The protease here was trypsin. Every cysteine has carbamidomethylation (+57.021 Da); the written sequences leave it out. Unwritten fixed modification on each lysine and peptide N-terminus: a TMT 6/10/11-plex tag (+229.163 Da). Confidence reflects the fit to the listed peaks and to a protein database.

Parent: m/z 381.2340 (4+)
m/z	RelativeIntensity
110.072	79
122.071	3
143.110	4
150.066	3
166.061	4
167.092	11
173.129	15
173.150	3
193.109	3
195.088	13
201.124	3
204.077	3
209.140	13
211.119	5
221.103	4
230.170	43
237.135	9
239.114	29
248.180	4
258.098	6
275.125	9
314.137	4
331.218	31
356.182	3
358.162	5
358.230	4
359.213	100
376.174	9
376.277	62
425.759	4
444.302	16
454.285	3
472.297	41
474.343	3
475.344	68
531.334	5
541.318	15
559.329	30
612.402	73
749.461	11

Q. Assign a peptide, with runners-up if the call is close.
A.
- EISITHHVK (prob. 99%)

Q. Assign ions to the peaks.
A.
110.072	imm H
173.129	int. IS-CO
201.124	int. IS
209.140	int. HV-CO
211.119	int. TH-CO
221.103	int. TH-H2O
230.170	tag ion
237.135	int. HV
239.114	int. TH
275.125	int. HH
331.218	a_1
358.162	int. THH-H2O
359.213	b_1
376.174	int. THH
376.277	y_1
425.759	y_5++
444.302	a_2
454.285	b_2-H2O
472.297	b_2
475.344	y_2
531.334	a_3
541.318	b_3-H2O
559.329	b_3
612.402	y_3
749.461	y_4

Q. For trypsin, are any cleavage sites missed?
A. There are none.

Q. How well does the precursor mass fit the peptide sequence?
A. That is an error of -0.8 ppm, since the calculated m/z is 381.2343.